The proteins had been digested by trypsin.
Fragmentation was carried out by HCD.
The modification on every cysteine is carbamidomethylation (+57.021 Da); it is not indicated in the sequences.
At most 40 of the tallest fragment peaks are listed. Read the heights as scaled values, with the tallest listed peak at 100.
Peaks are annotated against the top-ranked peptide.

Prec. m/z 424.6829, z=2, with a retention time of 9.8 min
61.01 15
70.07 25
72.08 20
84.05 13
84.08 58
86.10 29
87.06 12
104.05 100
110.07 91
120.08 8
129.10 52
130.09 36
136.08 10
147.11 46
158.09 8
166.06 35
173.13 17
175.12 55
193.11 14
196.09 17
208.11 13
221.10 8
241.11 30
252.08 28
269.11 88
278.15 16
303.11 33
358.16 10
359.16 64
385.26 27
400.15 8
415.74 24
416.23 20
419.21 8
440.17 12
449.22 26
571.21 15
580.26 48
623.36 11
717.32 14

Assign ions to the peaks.
104.05: imm. M
110.07: imm. H
269.11: b2
359.16: y6++
84.08: imm. K-NH3
129.10: y1-H2O
580.26: y5
147.11: y1
130.09: y1-NH3
303.11: internal MGN
241.11: a2
449.22: y4
278.15: y2
571.21: b5
717.32: y6
87.06: imm. N
440.17: internal HMGN
400.15: b3

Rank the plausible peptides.
  MHMGNMK (0.98)

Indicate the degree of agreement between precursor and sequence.
Referenced to the computed m/z of 424.6824, the error is +1.1 ppm.

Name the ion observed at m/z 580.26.
The signal at m/z 580.26 is annotated y5: the last 5 residues (MGNMK), charge 1+.